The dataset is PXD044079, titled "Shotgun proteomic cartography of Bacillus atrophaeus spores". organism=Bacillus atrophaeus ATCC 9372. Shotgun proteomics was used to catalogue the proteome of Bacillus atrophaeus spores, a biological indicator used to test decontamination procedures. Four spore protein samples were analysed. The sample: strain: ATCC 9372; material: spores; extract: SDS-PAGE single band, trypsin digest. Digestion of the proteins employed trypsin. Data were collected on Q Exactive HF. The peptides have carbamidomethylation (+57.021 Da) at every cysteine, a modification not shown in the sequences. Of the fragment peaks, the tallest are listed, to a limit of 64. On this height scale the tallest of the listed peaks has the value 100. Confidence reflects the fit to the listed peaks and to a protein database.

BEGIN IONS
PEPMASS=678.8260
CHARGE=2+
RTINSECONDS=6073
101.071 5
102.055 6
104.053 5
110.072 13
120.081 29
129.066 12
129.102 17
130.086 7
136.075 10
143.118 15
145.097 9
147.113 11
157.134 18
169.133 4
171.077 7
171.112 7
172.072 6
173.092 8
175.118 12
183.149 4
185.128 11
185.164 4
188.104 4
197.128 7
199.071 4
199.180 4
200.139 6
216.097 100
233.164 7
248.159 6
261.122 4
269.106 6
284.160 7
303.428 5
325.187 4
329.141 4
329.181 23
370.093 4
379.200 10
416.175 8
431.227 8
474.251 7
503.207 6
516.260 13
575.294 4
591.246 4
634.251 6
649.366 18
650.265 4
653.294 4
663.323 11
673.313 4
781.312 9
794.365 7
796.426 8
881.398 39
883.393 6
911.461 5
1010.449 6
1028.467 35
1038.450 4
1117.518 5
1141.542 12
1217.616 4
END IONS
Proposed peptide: TNLFSMFHMTK (0.99)
Elemental formula: C61H93N15O16S2
Calculated monoisotopic mass: 1355.6366 Da
Mass error: +0.6 ppm
Intensity explained: 56%
Backbone bonds with an ion: 9 of 10
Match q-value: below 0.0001
Protein: NAD(P)-dependent dehydrogenase (BATR1942_02325, A0ABM5LUN3)
Residues: 154-164
Protein's organism: Bacillus atrophaeus
Neutral mass: 1355.637 Da
Fragment matches: Imm-M at 104.05, Imm-H at 110.07, Imm-F at 120.08, y1-H2O at 129.10, y1-NH3 at 130.09, y1 at 147.11, a2 at 188.10, b2-NH3 at 199.07, b2 at 216.10, y2 at 248.16, internal-HM at 269.11, b3 at 329.18, y3 at 379.20, internal-MFH at 416.18, internal-SMFH at 503.21, y4 at 516.26, y5 at 663.32, y6 at 794.37, y7 at 881.40, y8-H2O at 1010.45, y8 at 1028.47, y9 at 1141.54